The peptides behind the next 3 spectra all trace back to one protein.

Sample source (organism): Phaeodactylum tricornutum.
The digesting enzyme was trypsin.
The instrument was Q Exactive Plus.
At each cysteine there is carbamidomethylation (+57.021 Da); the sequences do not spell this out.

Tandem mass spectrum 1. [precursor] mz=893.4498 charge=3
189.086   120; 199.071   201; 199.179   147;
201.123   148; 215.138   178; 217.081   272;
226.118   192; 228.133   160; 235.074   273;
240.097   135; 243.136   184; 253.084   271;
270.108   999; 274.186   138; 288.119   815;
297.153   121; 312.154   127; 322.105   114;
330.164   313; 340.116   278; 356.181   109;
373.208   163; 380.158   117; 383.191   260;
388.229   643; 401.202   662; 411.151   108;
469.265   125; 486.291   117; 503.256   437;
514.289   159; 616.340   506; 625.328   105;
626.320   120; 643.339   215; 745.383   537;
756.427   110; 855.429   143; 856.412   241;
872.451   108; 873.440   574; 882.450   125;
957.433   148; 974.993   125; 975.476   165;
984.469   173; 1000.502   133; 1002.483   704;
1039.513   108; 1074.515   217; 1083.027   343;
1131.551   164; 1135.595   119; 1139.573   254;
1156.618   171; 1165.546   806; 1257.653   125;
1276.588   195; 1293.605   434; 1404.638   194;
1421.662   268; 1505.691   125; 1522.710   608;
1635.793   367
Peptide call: ASELLSEANKLTQQYEQELDNVR, probability 0.99
Peak labels: 189.086: int(SE-CO); 199.071: int(SE-H2O); 201.123: int(LS); 215.138: int(LT); 217.081: int(SE); 243.136: int(EL); 270.108: b3-H2O; 274.186: y2; 288.119: b3; 312.154: int(SEL-H2O); 330.164: int(SEL); 373.208: a4; 383.191: b4-H2O; 388.229: y3; 401.202: b4; 486.291: a5; 503.256: y4; 514.289: b5; 616.340: y5; 745.383: y6; 855.429: y7-H2O; 856.412: y7-NH3; 873.440: y7; 882.450: y14^2; 974.993: y16^2; 984.469: y8-H2O; 1002.483: y8; 1039.513: y17^2; 1074.515: y18-NH3^2; 1083.027: y18^2; 1139.573: y19^2; 1156.618: b11; 1165.546: y9; 1276.588: y10-NH3; 1293.605: y10; 1404.638: y11-NH3; 1421.662: y11; 1505.691: y12-NH3; 1522.710: y12; 1635.793: y13

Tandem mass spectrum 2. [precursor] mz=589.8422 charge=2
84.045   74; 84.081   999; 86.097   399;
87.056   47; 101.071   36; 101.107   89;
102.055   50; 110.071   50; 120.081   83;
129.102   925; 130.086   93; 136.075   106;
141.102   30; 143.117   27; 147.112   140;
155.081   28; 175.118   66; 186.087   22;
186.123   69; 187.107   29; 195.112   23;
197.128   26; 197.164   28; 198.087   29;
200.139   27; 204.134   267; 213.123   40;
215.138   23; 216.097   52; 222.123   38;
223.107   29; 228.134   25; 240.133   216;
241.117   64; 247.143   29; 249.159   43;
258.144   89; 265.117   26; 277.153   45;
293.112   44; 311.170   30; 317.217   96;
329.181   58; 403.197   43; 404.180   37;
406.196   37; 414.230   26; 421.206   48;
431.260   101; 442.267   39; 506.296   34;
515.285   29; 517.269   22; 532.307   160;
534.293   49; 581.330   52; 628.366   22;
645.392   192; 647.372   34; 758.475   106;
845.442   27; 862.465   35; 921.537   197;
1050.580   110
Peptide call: KEYILTNLGK, probability 0.99
Peak labels: 84.045: imm E-H2O; 84.081: imm K-NH3; 86.097: imm L/I; 87.056: imm N; 101.107: a1; 102.055: imm E; 129.102: y1-H2O; 130.086: y1-NH3; 136.075: imm Y; 147.112: y1; 186.123: y2-H2O; 187.107: y2-NH3; 197.128: int(LT-H2O); 198.087: int(TN-H2O); 200.139: int(NL-CO); 204.134: y2; 215.138: int(LT); 216.097: int(TN); 228.134: int(NL); 240.133: b2-H2O; 241.117: b2-NH3; 249.159: int(YI-CO); 258.144: b2; 265.117: int(EY-CO); 277.153: int(YI); 293.112: int(EY); 311.170: int(LTN-H2O); 317.217: y3; 329.181: int(LTN); 403.197: b3-H2O; 404.180: b3-NH3; 406.196: int(EYI); 414.230: y4-NH3; 421.206: b3; 431.260: y4; 442.267: int(ILTN); 506.296: a4; 515.285: y5-NH3; 517.269: b4-NH3; 532.307: y5; 534.293: b4; 581.330: p-NH3^2; 628.366: y6-NH3; 645.392: y6; 647.372: b5; 758.475: y7; 845.442: b7-NH3; 862.465: b7; 921.537: y8; 1050.580: y9

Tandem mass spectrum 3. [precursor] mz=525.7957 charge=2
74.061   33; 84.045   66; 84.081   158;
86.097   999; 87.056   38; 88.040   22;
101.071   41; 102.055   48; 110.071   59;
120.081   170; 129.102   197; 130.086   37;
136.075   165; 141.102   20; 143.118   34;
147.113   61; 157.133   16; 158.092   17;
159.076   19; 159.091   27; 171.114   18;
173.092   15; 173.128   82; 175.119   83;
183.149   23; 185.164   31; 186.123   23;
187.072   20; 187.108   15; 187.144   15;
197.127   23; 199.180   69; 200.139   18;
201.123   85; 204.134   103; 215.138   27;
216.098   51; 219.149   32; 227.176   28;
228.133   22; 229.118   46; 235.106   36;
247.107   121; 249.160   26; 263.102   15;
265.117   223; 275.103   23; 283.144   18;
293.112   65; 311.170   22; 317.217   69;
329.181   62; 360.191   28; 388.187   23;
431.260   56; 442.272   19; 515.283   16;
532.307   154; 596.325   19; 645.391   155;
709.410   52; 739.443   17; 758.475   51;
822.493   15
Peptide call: EYILTNLGK, probability 0.99
Peak labels: 74.061: imm T; 84.045: imm E-H2O; 84.081: imm K-NH3; 86.097: imm L/I; 87.056: imm N; 102.055: a1; 129.102: y1-H2O; 130.086: y1-NH3; 136.075: imm Y; 143.118: int(LG-CO); 147.113: y1; 171.114: int(LG); 186.123: y2-H2O; 187.108: y2-NH3; 187.144: int(LT-CO); 197.127: int(LT-H2O); 199.180: int(IL-CO); 200.139: int(NL-CO); 204.134: y2; 215.138: int(LT); 216.098: int(TN); 227.176: int(IL); 228.133: int(NL); 265.117: a2; 275.103: b2-H2O; 293.112: b2; 311.170: int(LTN-H2O); 317.217: y3; 329.181: int(LTN); 388.187: b3-H2O; 431.260: y4; 515.283: y5-NH3; 532.307: y5; 645.391: y6; 758.475: y7

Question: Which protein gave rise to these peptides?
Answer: ATP synthase subunit b', chloroplastic (atpF2, A0T0E8).

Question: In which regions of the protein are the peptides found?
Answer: KEYILTNLGK (56-65), EYILTNLGK (57-65), ASELLSEANKLTQQYEQELDNVR (66-88).

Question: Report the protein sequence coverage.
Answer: They cover 33 of 156 residues (21%).